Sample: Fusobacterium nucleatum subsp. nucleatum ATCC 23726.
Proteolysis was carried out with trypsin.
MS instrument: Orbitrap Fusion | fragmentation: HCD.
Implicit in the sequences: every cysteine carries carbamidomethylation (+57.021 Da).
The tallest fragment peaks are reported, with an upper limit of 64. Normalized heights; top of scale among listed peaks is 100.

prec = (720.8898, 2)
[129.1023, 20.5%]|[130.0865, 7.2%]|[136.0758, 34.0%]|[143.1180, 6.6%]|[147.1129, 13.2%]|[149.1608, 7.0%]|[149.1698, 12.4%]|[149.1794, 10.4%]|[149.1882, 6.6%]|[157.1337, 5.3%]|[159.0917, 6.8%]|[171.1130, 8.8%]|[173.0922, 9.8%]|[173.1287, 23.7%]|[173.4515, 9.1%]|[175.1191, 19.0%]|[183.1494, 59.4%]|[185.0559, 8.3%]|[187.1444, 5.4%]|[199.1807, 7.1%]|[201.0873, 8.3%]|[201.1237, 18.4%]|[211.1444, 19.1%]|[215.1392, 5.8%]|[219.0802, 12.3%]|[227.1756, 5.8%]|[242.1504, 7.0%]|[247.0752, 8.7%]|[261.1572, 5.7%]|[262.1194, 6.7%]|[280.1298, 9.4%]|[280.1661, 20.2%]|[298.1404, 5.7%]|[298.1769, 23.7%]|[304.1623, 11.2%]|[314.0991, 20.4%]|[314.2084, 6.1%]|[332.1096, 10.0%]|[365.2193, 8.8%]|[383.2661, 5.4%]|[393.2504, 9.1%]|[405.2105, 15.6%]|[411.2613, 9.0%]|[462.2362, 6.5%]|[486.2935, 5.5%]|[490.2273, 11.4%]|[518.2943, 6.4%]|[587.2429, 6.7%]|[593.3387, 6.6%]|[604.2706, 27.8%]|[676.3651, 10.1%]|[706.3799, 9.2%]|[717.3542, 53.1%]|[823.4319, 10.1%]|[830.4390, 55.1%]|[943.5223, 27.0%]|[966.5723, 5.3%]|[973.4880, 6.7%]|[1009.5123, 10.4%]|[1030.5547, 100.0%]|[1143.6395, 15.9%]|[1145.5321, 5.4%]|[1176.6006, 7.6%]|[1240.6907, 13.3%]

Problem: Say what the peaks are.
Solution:
a2	173.0922
internal IS-28	173.1287
y1	175.1191
internal PI-28	183.1494
internal LL-28	199.1807
b2	201.0873
internal IS	201.1237
internal PI	211.1444
internal LL	227.1756
b3-18	280.1298
internal PIS-18	280.1661
b3	298.1404
internal PIS	298.1769
y2	304.1623
internal ISL	314.2084
internal PISL	411.2613
y4	490.2273
y5-17	587.2429
y5	604.2706
y6	717.3542
y7	830.4390
y8	943.5223
y9	1030.5547
y10	1143.6395
y11	1240.6907

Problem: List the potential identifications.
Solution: EAPISLLLNGEER [99%]

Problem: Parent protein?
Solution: Putative dGTPase (HMPREF0397_0149, D5RAB4), residues 428 to 440.